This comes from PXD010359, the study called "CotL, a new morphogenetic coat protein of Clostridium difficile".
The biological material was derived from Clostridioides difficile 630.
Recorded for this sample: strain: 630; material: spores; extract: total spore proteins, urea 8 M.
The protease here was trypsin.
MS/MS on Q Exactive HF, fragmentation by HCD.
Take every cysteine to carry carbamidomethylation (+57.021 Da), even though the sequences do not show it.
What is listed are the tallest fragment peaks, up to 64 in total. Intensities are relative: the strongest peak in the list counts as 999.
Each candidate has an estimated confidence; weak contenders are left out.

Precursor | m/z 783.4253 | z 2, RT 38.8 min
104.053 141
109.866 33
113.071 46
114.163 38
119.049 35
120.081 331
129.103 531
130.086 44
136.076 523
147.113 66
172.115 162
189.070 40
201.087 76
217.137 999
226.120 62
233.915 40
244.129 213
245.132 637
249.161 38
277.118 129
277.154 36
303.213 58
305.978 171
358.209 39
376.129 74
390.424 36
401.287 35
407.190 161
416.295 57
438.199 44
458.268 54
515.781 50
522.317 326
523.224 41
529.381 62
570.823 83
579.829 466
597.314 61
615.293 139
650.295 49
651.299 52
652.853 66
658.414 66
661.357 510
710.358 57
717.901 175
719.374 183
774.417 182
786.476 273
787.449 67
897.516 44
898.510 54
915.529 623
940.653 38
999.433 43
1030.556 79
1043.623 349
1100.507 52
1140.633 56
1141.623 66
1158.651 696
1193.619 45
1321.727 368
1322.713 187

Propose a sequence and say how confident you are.
MLYN(+0.98)KEQELLRK
Conf.: 99%

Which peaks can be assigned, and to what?
- 104.053: immonium M
- 129.103: y1-H2O
- 130.086: y1-NH3
- 136.076: immonium Y
- 147.113: y1
- 217.137: a2
- 244.129: N(+0.98)K internal
- 245.132: b2
- 249.161: LY-CO internal
- 277.154: LY internal
- 303.213: y2
- 407.190: YN(+0.98)K internal
- 416.295: y3
- 458.268: y7²⁺
- 522.317: y8²⁺
- 523.224: b4
- 529.381: y4
- 570.823: y9-H2O²⁺
- 579.829: y9²⁺
- 652.853: y10-NH3²⁺
- 658.414: y5
- 661.357: y10²⁺
- 710.358: b11²⁺
- 717.901: y11²⁺
- 774.417: prec-H2O²⁺
- 786.476: y6
- 897.516: y7-H2O
- 898.510: y7-NH3
- 915.529: y7
- 1043.623: y8
- 1140.633: y9-H2O
- 1141.623: y9-NH3
- 1158.651: y9
- 1321.727: y10

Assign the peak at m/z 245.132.
What appears at m/z 245.132 is b2, namely the first 2 residues (ML), charge 1+.

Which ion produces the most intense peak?
The m/z 217.137 peak is a2, meaning the first 2 residues (ML), charge 1+, minus CO.

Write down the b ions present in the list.
b2, b4 and b11.